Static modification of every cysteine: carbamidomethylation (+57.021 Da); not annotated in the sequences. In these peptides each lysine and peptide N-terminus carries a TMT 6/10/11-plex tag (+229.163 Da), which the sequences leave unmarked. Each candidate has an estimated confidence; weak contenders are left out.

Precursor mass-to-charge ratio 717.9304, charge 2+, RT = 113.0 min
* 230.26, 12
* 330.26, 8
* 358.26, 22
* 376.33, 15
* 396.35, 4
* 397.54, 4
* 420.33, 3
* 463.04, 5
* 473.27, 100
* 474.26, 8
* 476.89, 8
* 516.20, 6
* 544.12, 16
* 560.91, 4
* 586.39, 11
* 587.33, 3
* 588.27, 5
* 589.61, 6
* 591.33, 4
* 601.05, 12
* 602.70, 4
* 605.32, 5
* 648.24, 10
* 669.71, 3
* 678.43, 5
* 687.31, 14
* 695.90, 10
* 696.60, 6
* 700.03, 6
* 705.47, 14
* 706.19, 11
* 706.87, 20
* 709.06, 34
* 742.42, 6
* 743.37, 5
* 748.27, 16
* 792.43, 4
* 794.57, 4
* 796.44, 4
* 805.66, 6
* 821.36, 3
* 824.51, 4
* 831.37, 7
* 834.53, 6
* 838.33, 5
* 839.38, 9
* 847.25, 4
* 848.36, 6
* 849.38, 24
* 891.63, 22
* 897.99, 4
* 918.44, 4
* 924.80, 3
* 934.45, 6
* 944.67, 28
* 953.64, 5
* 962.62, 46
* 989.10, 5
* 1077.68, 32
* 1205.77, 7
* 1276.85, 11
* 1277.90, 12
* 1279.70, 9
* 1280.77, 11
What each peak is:
330.26 → a1
358.26 → b1
376.33 → y1
473.27 → y2
474.26 → y2 iso1
516.20 → a2
544.12 → b2
586.39 → y3
587.33 → y3 iso1
601.05 → b3
687.31 → y4
709.06 → precursor-H2O++
748.27 → b4
831.37 → b5-H2O
834.53 → y5
849.38 → b5
891.63 → y6
934.45 → a6
944.67 → b6-H2O
962.62 → b6
1077.68 → y7
Rank 1: QWGFTIPK
Certainty: near certain
PTMs: only the fixed ones | Elemental formula: C64[13C]8H109N13[15N]2O15 | Calculated mass: 1433.8437 Da | Matched intensity: 61% | Cleavages seen: 7 of 7 | Termini: one end was not made by the enzyme

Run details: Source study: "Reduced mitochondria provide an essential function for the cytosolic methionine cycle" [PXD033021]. Biological source: Paratrimastix pyriformis. Sample conditions: material: cells; tmt channels: differential centrifugation subcellular fractions (LOPIT). Cleavage enzyme: trypsin. Acquired on Orbitrap Fusion with CID. Fragments were measured at unit resolution, so match them within 0.5 m/z.